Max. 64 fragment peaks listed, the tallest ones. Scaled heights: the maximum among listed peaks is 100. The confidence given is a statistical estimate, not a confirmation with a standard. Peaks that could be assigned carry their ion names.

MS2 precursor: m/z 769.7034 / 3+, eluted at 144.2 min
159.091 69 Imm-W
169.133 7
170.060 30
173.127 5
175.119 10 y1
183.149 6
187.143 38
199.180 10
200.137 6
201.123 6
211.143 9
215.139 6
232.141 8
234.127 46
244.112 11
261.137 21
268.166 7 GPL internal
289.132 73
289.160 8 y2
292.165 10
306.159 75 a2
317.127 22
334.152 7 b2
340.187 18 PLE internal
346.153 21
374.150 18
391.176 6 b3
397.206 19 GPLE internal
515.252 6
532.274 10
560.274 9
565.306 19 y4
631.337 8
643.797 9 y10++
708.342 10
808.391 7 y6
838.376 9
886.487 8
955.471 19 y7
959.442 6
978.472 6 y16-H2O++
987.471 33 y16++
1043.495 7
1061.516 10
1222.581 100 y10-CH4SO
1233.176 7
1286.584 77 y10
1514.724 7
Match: WFGPLEYKPM[+15.9949]SFNEYLNR
Match probability: 0.90
PTMs: oxidation on M10; Calculated monoisotopic mass: 2306.0830 Da; Error: +2.3 ppm; Backbone bonds with an ion: 8 of 17; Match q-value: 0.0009; Order taken from the database: W1-F2, P4-K8, P9-S11, N13-E14, Y15-L16

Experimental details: The origin of the sample is Saccharomyces cerevisiae. Recorded for this sample: material: whole cell lysate, affinity pulldown eluate; medium: YPD; time: mid-exponential phase. For digestion, trypsin was used. Mass spectrometer: Q Exactive.